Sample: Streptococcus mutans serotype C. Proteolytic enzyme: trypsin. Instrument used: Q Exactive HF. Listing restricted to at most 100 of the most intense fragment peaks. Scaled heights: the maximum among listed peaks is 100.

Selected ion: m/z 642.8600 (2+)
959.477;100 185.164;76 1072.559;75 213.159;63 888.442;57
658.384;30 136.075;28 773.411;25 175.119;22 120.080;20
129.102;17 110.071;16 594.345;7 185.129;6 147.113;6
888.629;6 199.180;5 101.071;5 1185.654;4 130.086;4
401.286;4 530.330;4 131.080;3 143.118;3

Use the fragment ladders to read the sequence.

The precursor's neutral mass is 1283.705 Da, given m/z 642.8600 and charge 2+.

The y ladder begins at 19.018 (water plus a proton) and is read from the C-terminus:
y1 175.119: +156.101 = R
y3 401.286: +226.167 = a mass that would fit L/I + L/I
y4 530.330: +129.044 = E
y5 658.384: +128.054 = Q
y6 773.411: +115.027 = D
y7 888.442: +115.031 = D
y8 959.477: +71.035 = A
y9 1072.559: +113.082 = L/I
y10 1185.654: +113.095 = L/I
Gap from the last y ion to MH+: 99.06 = V

Reading, N- to C-terminus: VLLADDQE(226.167 Da)R (unresolved stretches are given as masses). I and L are not distinguished.

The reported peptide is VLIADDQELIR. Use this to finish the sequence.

226.167: LI, 226.168 by calculation
Whole peptide: calculated 1283.709 Da, measured 1283.705.

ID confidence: 0.99
Annotation:
  959.477 y8
  185.164 a2
  1072.559 y9
  213.159 b2
  888.442 y7
  658.384 y5
  773.411 y6
  175.119 y1
  185.129 int(IA)
  101.071 imm(Q)
  1185.654 y10
  401.286 y3
  530.330 y4